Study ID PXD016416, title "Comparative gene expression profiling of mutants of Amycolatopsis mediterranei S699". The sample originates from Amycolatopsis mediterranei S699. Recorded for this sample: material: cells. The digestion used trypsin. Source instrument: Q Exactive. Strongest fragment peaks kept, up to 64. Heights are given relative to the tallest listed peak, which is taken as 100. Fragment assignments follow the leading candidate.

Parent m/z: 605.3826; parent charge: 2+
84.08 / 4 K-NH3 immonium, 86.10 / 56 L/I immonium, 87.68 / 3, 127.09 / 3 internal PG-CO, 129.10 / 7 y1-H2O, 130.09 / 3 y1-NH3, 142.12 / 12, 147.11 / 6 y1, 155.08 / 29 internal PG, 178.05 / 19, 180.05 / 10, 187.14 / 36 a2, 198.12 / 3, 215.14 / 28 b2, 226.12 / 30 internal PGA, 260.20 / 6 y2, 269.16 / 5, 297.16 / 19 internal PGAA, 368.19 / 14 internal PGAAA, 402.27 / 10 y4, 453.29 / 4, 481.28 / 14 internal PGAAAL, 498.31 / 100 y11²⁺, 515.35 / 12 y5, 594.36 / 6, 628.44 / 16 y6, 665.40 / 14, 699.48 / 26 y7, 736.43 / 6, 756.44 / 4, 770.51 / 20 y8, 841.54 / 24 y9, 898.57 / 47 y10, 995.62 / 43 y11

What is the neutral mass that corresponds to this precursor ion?
Neutral mass = 2 × (m/z − 1.00728) = 1208.751 Da.

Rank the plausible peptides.
ITPGAAALLAALK - 99%

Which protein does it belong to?
DUF1841 family protein (RAM_00900, A0A9R0NQC0), residues 77 to 89.

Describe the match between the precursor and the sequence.
Theoretical m/z = 605.3819, thus error = +1.1 ppm.

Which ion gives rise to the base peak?
The ion y11²⁺ accounts for m/z 498.31: the last 11 residues (PGAAALLAALK), charge 2+.

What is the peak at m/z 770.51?
m/z 770.51 is identified as y8, representing the last 8 residues (AALLAALK), charge 1+.